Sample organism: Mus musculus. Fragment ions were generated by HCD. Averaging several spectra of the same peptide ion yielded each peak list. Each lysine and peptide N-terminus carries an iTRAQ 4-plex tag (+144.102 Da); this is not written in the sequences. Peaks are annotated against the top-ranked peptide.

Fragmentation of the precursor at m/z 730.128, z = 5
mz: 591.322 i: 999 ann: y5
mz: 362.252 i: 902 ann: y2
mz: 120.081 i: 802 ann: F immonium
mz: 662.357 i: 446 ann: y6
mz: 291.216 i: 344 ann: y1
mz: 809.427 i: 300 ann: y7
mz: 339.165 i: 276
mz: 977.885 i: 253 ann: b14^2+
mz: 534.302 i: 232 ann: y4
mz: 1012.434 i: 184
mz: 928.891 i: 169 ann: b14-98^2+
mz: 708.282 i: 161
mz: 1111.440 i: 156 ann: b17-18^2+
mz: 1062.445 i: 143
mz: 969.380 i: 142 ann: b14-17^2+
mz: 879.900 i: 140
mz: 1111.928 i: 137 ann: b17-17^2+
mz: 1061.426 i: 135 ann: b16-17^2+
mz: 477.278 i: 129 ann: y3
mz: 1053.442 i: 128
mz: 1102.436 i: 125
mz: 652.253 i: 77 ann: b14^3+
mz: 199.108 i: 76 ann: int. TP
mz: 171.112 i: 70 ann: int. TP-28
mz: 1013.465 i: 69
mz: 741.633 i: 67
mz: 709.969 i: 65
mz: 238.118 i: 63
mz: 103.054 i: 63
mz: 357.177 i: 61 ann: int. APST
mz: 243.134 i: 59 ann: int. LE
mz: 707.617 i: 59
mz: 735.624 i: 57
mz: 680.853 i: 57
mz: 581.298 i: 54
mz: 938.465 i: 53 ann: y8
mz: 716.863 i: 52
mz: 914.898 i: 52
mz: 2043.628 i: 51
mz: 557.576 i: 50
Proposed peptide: HRSNS(ph)FS(ph)DEREFSAPSTPTGTLEFAGGDAK
Conf.: speculative, 20%
Close rivals: HRSNSFS(ph)DEREFS(ph)APSTPTGTLEFAGGDAK - speculative, 20%; HRS(ph)NSFS(ph)DEREFSAPSTPTGTLEFAGGDAK - speculative, 15%; HRSNS(ph)FSDEREFS(ph)APSTPTGTLEFAGGDAK - speculative, 15%
The doubt is over which residue is modified.